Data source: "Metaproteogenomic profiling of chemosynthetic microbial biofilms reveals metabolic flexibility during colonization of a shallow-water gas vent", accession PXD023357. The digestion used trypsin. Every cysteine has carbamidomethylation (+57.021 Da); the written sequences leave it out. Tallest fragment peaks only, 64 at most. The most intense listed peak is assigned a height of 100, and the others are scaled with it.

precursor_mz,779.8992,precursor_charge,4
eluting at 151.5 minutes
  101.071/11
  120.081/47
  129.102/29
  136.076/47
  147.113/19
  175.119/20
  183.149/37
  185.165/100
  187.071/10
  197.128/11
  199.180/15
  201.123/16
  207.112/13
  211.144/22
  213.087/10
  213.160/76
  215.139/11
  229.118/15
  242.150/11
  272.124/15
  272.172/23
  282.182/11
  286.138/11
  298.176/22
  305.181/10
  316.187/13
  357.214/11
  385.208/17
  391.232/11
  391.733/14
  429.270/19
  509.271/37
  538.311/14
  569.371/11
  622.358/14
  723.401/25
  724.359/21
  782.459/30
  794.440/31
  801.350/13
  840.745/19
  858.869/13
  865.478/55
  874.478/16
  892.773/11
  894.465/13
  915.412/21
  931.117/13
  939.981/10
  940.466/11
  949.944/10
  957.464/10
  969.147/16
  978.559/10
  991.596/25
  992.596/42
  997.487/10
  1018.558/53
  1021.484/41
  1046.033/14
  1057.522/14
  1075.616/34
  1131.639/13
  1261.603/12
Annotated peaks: 101.071 is immonium Q, 120.081 is immonium F, 129.102 is y1-H2O, 147.113 is y1, 183.149 is int(PL-CO), 185.165 is a2, 197.128 is int(TI-H2O), 201.123 is int(LD-CO), 211.144 is int(PL), 213.160 is b2, 215.139 is int(TI), 229.118 is int(LD), 242.150 is int(QL), 272.124 is int(DGV), 282.182 is int(PLA), 286.138 is int(LDG), 305.181 is y3, 357.214 is int(LAAT), 385.208 is int(LDGV), 509.271 is y5, 538.311 is y11^2, 622.358 is y6, 723.401 is y7, 794.440 is y8, 840.745 is y25^3, 865.478 is y9, 892.773 is y27^3, 931.117 is y28^3, 957.464 is b19^2, 978.559 is y10, 997.487 is y20^2, 1021.484 is b20^2, 1075.616 is y11
Matches:
* VLLDGVIDGQLDGAHMLAGQPLAATIGFGTK, carrying a calcium ion in place of two protons (+37.947 Da) at an undetermined site	good
Precursor neutral mass: 3115.568 Da